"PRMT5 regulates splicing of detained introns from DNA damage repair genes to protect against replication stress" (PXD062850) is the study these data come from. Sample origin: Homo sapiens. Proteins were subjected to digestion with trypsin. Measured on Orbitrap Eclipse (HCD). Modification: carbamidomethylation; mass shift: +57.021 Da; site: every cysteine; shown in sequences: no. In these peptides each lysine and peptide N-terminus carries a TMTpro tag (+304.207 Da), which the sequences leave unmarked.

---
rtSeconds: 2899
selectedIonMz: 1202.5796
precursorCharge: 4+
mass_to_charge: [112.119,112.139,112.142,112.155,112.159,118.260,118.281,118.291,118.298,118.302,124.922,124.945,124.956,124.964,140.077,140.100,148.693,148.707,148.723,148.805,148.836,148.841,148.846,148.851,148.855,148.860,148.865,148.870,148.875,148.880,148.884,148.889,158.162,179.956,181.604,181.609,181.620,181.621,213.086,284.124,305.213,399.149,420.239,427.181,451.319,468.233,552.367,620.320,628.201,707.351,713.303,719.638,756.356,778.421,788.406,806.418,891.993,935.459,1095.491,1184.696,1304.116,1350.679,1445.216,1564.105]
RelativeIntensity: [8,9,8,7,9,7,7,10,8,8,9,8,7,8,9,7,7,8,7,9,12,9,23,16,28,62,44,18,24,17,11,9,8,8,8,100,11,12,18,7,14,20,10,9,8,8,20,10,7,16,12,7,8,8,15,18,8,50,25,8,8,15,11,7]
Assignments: int PDA = 284.124; tag ion = 305.213; int PDAD = 399.149; b1 = 420.239; int PDVD = 427.181; y1 = 451.319; y2 = 552.367; b3 = 620.320; b4 = 707.351; a5 = 778.421; b5-H2O = 788.406; b5 = 806.418; y10^2 = 891.993; b6 = 935.459; b7 = 1095.491; y9 = 1350.679
Possible identities:
1) DAESVECPDADSLNIPDVDEEGYSIKPETNQNDTK | probable
Calculated mass: 4806.3123 Da
Precursor error: -4.8 ppm
Backbone bonds with an ion: 10 of 34
Source protein: F-BAR domain only protein 2 (FCHO2, Q0JRZ9)
Organism: Homo sapiens
Residues the ladder does not order: A2-E3, P8-I25, P27-D33